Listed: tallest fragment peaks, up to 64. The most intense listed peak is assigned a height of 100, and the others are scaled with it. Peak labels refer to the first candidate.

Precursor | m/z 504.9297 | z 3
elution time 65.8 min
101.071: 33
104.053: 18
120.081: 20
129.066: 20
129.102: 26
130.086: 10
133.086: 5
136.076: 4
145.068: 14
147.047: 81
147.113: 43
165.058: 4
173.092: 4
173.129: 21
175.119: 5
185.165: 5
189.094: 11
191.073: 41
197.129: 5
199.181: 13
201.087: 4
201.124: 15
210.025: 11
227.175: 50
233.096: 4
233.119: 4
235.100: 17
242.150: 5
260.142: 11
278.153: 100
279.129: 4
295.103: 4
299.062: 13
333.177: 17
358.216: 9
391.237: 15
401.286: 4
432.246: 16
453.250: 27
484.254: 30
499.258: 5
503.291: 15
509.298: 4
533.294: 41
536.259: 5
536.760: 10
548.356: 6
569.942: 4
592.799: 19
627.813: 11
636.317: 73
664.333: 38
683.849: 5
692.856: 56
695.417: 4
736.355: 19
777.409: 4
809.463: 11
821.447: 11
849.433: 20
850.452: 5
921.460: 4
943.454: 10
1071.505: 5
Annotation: no ion series assigned
Shortlist: no peptide assigned
Measured neutral mass: 1511.767 Da

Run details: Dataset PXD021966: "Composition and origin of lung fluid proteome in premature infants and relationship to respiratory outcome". The sample under study is from Homo sapiens. The proteins had been digested by trypsin. The fragmentation method was HCD, and the measurements were made on Q Exactive.